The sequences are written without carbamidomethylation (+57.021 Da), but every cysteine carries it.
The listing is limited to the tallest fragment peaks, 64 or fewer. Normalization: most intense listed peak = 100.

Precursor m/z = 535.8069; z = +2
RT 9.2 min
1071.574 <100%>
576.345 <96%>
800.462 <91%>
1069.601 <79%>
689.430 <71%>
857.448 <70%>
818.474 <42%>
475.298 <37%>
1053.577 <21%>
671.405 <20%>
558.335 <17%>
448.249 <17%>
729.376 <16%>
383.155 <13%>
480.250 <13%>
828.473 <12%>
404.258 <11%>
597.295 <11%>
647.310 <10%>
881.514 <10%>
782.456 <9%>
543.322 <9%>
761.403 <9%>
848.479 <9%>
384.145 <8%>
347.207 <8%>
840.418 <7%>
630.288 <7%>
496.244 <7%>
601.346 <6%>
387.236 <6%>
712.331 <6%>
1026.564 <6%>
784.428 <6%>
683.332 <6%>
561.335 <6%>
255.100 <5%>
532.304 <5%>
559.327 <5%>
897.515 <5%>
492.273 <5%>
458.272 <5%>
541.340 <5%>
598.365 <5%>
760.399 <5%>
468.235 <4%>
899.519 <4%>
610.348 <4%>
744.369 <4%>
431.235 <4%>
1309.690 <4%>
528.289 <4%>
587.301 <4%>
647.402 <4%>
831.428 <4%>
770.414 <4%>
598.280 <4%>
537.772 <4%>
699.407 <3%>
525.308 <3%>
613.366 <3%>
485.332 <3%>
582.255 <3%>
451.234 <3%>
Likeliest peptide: NGVE(-h2o)LTATRK [high, 90%]
Mods: dehydration on E4
Error: +10.5 ppm
Explained intensity: 36%
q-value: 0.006
Order not fixed by the main ion series: N1-V3, T8-K10
Peak identities: 387.236 [y3-NH3]; 404.258 [y3]; 458.272 [y4-NH3]; 475.298 [y4]; 558.335 [y5-H2O]; 576.345 [y5]; 689.430 [y6]; 782.456 [y7-H2O]; 800.462 [y7]; 881.514 [y8-H2O]

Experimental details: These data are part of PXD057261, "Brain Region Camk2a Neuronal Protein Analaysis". Organism of origin: Mus musculus. The sample: extract: BONCAT-labelled protein enrichment (DBCO beads). Protease for the digest: trypsin. Source instrument: timsTOF Pro.